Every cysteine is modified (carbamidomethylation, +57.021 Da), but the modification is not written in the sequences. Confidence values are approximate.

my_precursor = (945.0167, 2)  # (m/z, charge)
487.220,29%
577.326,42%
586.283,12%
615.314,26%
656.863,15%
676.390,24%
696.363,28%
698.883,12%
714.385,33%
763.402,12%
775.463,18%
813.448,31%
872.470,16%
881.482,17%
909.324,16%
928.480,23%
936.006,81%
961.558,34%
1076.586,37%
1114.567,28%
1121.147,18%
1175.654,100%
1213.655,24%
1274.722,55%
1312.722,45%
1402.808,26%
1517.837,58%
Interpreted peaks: y5+ (577.326); y6+ +V (676.390); y7+ +V (775.463); y9+ +SV (961.558); y10+ +D (1076.586); y11+ +V (1175.654); y12+ +V (1274.722); y13+ +K (1402.808); y14+ +D (1517.837); b4+ (487.220); b5+ +K (615.314); b6+ +V (714.385); b7+ +V (813.448); b8+ +D (928.480); b10+ +SV (1114.567); b11+ +V (1213.655); b12+ +V (1312.722); b12++ (656.863); y16-NH3++ (872.470); b6-H2O+ (696.363); b13-NH3++ (698.883); b14-NH3++ (763.402); precursor-H2O++ (936.006)
Candidate peptides:
1) KNEDKVVDSVVVTELSK (prob. 99%)
Mods: none; Mass error: +1.9 ppm; Share of listed intensity explained: 93%; Stretches of unproven order: K1-E3, S9-V10, T13-K17

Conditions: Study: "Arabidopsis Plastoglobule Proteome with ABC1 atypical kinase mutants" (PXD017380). In terms of species, the sample is from Arabidopsis thaliana. Sample conditions: strain: Col-0; time: 2.5 weeks growth; medium: soil, 16 hour photoperiod. Protease for the digest: trypsin. Acquired on Q Exactive.